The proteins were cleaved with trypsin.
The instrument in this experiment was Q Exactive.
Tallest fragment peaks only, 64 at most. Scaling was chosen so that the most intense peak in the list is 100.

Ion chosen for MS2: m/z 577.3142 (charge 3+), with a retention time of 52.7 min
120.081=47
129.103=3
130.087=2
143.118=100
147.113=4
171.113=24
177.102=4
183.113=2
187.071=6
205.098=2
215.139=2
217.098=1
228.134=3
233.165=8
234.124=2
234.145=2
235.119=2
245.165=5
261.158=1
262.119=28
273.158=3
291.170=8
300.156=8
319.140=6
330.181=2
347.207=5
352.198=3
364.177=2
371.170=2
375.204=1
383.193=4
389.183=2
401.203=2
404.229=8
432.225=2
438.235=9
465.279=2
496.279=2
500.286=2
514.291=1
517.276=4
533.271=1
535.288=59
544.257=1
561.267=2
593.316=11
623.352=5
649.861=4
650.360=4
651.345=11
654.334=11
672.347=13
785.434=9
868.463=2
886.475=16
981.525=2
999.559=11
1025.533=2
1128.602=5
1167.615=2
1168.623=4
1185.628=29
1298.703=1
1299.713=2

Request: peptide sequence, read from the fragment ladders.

The precursor appears at m/z 577.3142 with charge 3+; its neutral mass is 1728.921 Da.

y series (read from the C-terminus; start 19.018, water plus a proton):
y1 147.113: +128.095 = K
y2 234.145: +87.032 = S
y3 291.170: +57.025 = G
y4 438.235: +147.065 = F
y5 535.288: +97.053 = P
y6 672.347: +137.059 = H
y7 785.434: +113.087 = L/I
y8 886.475: +101.041 = T
y9 999.559: +113.084 = L/I
y10 1128.602: +129.043 = E
y11 1185.628: +57.026 = G
y12 1298.703: +113.075 = L/I
Difference between MH+ and the last y ion: 431.23 = an unassigned stretch

b fragments, read from the N-terminus, starting with one proton (1.007):
b2 171.113: +170.106 = perhaps A + V, or G + L/I (order unknown)
b3 228.134: +57.021 = G
b5 432.225: +204.091 = perhaps F + G (order unknown)

Sequence with mass gaps: {170.106}G{204.091}LGELTLHPFGSK. L is written for L/I.

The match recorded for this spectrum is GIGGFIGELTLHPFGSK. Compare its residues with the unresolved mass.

170.106 = GI (calculated 170.106)
204.091 = GF (calculated 204.090)
The whole peptide comes to 1728.920 Da, against 1728.921 measured.

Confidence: 99%
Peak annotations:
- a2, 143.12
- y5, 535.29
- imm F, 120.08
- y11, 1185.63
- int(GGF), 262.12
- b2, 171.11
- y8, 886.48
- y6, 672.35
- y6-H2O, 654.33
- y9, 999.56
- y11(2+), 593.32
- y7, 785.43
- y4, 438.24
- int(FI-CO), 233.17
- int(IGE), 300.16
- y3, 291.17
- a5, 404.23
- int(GE), 187.07
- y10, 1128.60
- y1, 147.11
- y5-H2O, 517.28
- y12(2+)+i, 650.36
- int(GF-CO), 177.10
- y12(2+), 649.86
- y1-H2O, 129.10
- int(TLH), 352.20
- b3, 228.13
- y3-H2O, 273.16
- int(GELT), 401.20
- y9(2+), 500.29
- y11-H2O, 1167.62
- int(GF), 205.10
- int(PFGS), 389.18
- int(LTLH), 465.28
- int(LT), 215.14
- b5, 432.23
- y12+i, 1299.71
- y1-NH3, 130.09
- y2, 234.15
- y8-H2O, 868.46
- int(HP), 235.12
- int(IGGF), 375.20
- y12, 1298.70
- int(FI), 261.16